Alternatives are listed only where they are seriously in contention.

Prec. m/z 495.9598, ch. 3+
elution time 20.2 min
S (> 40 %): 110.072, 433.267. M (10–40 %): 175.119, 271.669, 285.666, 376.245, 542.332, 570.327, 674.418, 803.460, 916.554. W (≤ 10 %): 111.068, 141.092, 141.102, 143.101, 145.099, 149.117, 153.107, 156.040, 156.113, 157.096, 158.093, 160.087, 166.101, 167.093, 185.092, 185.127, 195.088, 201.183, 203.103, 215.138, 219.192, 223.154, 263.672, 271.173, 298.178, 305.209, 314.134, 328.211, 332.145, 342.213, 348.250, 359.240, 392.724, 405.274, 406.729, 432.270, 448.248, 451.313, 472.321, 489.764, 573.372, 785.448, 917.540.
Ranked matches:
1) (+304.21)-AGHIETTLALR | 0.99
Modified residues: an iTRAQ 8-plex tag on the N-terminus | Molecular formula: C58[13C]7H112N19[15N]O19 | Precursor error: -2.8 ppm | Intensity explained: 85% | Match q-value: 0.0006 | Observed mass: 1484.858 Da
Assignments:
110.072 → imm(H)
158.093 → y1-NH3
167.093 → GH-CO internal
175.119 → y1
185.092 → TT-H2O internal
185.127 → LA internal
195.088 → GH internal
203.103 → TT internal
215.138 → TL internal
271.173 → y2-NH3
285.666 → b3^2
305.209 → intact tag
314.134 → ETT-H2O internal
332.145 → ETT internal
342.213 → b4^2
348.250 → a1
359.240 → y3
376.245 → b1
405.274 → a2
406.729 → b5^2
433.267 → b2
448.248 → b6-H2O^2
472.321 → y4
542.332 → a3
570.327 → b3
573.372 → y5
674.418 → y6
785.448 → y7-H2O
803.460 → y7
916.554 → y8

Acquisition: The peptides result from digestion with trypsin. Spectrometer: Q Exactive.